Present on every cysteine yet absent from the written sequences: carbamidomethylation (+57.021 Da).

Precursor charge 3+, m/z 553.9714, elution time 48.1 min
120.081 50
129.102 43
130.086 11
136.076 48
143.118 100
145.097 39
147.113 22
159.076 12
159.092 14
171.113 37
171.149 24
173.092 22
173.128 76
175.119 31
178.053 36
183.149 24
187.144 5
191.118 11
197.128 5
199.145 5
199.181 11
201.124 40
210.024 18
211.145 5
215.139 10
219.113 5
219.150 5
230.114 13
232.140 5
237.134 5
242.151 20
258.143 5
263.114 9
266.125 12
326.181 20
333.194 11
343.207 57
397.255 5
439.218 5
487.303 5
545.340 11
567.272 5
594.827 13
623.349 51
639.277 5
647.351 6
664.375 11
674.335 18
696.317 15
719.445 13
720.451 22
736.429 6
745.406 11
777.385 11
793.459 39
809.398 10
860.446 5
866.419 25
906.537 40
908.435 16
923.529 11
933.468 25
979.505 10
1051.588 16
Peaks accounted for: 143.118 -> a2, 171.113 -> b2, 175.119 -> y1, 242.151 -> b3, 326.181 -> y3-NH3, 343.207 -> y3, 594.827 -> y10 2+, 664.375 -> y6-NH3, 745.406 -> y13 2+, 866.419 -> b8, 923.529 -> y8, 979.505 -> b9, 1051.588 -> y9
Proposed peptide: GIAMVHQELQPIPAR
P(correct): 0.99
Close rivals: none close
Modifications: none; Elemental formula: C73H122N22O20S; Theoretical neutral mass: 1658.8926 Da; Mass error: -0.2 ppm; Cleavages seen: 9 of 14; Precursor neutral mass: 1658.892 Da; Residues the ladder does not order: G1-I2, M4-V5, Q10-I12, P13-A14

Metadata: Conditions of this sample: organism: human gut metagenome; material: feces; clinical group: healthy; extract: protein fraction from sequential DNA/RNA/protein extraction, in-gel tryptic digest. Digested with trypsin. Instrument = Q Exactive HF.